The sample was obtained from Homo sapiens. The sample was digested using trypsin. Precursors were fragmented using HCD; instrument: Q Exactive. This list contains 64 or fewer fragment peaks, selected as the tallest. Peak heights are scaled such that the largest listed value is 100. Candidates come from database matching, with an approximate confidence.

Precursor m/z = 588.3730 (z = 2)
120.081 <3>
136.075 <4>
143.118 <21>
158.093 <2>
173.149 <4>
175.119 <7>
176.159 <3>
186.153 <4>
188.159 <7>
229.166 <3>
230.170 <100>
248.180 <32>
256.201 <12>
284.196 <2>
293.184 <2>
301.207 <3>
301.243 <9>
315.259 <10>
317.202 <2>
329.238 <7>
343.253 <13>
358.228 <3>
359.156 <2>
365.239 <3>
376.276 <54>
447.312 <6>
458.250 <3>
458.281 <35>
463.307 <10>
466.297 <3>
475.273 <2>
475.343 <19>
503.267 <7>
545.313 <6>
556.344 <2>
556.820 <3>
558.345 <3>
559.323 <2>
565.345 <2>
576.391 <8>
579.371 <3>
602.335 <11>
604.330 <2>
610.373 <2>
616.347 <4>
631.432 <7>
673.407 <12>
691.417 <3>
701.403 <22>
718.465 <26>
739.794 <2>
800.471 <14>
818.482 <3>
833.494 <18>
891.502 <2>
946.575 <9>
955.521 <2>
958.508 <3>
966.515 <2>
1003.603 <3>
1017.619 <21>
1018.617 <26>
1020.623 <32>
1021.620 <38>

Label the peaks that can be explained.
y1 +K[+229.1629] 376.276
y2 +V 475.343
y4 +GV 631.432
y5 +S 718.465
y6 +D 833.494
b1 +[+229.1629]-L 343.253
b2 +D 458.281
b3 +S 545.313
b4 +G 602.335
b5 +V 701.403
b6 +V 800.471
a1 315.259
a5 673.407
p-H2O^2+ 579.371
int. DSGV 359.156
cleaved tag 230.170

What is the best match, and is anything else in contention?
[+229.1629]-LDSGVVK[+229.1629], probability 0.99

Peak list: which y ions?
y1, y2, y4, y5 and y6.

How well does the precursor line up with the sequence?
Referenced to the computed m/z of 588.3736, the error is -1.1 ppm.

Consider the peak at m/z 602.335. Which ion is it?
You are looking at b4 at m/z 602.335, which corresponds to the first 4 residues (LDSG), charge 1+.

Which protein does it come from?
Serine/threonine-protein kinase DCLK1 (DCLK1, O15075), residues 226 to 232; it is shared, with other genes numbering 1.